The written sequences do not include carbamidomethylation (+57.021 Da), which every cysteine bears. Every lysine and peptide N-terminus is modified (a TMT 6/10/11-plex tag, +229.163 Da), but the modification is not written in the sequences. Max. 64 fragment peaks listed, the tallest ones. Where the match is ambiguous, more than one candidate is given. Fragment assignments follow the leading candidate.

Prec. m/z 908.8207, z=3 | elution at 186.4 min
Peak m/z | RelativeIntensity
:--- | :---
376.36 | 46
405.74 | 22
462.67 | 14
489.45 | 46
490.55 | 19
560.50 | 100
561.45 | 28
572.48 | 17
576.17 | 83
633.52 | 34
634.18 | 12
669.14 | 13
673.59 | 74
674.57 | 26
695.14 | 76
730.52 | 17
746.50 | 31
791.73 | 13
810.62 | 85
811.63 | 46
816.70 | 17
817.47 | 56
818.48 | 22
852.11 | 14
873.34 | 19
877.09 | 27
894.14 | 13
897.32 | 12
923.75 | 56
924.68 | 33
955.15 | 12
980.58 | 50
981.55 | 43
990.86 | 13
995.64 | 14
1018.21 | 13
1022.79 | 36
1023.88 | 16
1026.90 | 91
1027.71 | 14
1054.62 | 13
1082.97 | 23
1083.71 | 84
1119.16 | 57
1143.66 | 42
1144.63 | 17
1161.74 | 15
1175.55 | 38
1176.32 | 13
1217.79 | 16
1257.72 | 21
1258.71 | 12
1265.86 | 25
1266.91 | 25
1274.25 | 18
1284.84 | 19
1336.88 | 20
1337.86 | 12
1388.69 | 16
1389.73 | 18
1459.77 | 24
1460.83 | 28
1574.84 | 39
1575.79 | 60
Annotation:
y1 376.36
y6²⁺ 462.67
y2 489.45
y2 M+1 490.55
y3 560.50
y3 M+1 561.45
b8²⁺ 572.48
y9²⁺ 576.17
y10²⁺ 633.52
y11²⁺ 669.14
y4 673.59
y4 M+1 674.57
b10²⁺ 695.14
b11²⁺ 730.52
b5 746.50
y13²⁺ 791.73
y5 810.62
y5 M+1 811.63
b13²⁺ 816.70
b6 817.47
b6 M+1 818.48
b14²⁺ 852.11
y14²⁺ 873.34
y6 923.75
y6 M+1 924.68
b7 980.58
y7 1022.79
y7 M+1 1023.88
b17²⁺ 1026.90
b8 1143.66
b8 M+1 1144.63
b20²⁺ 1175.55
b9 1257.72
b9 M+1 1258.71
y10 1265.86
y10 M+1 1266.91
y11 1336.88
y11 M+1 1337.86
b10 1388.69
b10 M+1 1389.73
b11 1459.77
b11 M+1 1460.83
b12 1574.84
Putative IDs: {"DSNSLAYYNMAN[+0.9840]GAVIHLALK": "95%"}
Mods: deamidation on N12
Calculated mass: 2723.4358 Da
Cleavages seen: 16 of 20
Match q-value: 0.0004
Protein: Splicing factor 3A subunit 1 (SF3A1, Q15459)
Organism: Homo sapiens
Order taken from the database: D1-L5

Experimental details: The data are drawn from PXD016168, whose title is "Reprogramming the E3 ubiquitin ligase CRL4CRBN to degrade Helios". Taxon: Homo sapiens. Conditions of this sample: run type: fraction series; strain: Jurkat; material: cells; health: T-cell acute lymphoblastic leukemia cell line; time: 4 hours; tmt channels: vehicle (DMSO) x3, ALV1 1 µM, ALV2 1 µM; fraction: 12. The peptides come from proteins digested with trypsin. Tandem mass spectra were obtained on Orbitrap Fusion Lumos by means of CID fragmentation. The fragment scans are low resolution (about ±0.5 m/z).